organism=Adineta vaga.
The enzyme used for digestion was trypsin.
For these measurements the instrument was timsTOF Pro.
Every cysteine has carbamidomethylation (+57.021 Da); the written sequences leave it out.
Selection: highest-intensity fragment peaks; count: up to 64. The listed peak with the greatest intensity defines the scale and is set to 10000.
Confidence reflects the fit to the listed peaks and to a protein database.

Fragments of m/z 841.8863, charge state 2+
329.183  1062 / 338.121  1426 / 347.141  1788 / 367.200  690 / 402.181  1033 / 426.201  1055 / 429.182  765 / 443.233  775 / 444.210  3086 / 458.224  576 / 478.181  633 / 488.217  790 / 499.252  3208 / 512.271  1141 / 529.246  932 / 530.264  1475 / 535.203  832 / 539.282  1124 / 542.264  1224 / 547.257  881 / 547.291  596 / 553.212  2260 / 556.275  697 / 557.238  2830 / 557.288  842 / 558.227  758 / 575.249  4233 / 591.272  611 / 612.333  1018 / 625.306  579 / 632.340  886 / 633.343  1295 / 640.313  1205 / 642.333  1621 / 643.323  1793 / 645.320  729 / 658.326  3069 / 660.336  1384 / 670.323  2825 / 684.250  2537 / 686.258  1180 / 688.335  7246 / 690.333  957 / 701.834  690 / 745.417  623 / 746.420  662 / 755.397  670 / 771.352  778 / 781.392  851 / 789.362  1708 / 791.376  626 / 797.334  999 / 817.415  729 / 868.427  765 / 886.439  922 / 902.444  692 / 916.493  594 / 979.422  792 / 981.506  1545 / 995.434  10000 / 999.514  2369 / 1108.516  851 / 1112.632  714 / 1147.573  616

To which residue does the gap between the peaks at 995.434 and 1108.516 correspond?
Here the gap is 113.082, a match for leucine or isoleucine (L/I) with its residue mass of 113.084.

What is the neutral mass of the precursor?
M = (m/z − 1.00728) × 2 = 1681.758 Da.

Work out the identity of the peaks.
338.12  y3+ +MGM
553.21  y5+ +SQ
684.25  y6+ +M
797.33  y7+ +I
995.43  y9+ +PT
1108.52  y10+ +L
329.18  b3+ +SLQ
444.21  b4+ +D
575.25  b5+ +M
688.34  b6+ +L
886.44  b8+ +PT
999.51  b9+ +I
535.20  y5-H2O+
426.20  b4-H2O+
557.24  b5-H2O+
558.23  b5-NH3+
670.32  b6-H2O+
868.43  b8-H2O+
981.51  b9-H2O+
547.26  a5+
660.34  a6+
347.14  internal MSQ
443.23  internal MLPT
478.18  internal MSQM
488.22  internal LQDM
530.26  internal PTIMS
658.33  internal PTIMSQ

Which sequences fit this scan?
SLQDMLPTIMSQMGM
ID confidence: 0.99

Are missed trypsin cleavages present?
No, none.

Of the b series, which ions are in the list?
b3, b4, b5, b6, b8 and b9.

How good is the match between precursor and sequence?
Theoretical m/z = 841.8847, thus error = +2.0 ppm.

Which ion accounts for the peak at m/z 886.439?
m/z 886.439 is assigned as b8+, that is, the first 8 residues (SLQDMLPT), charge 1+.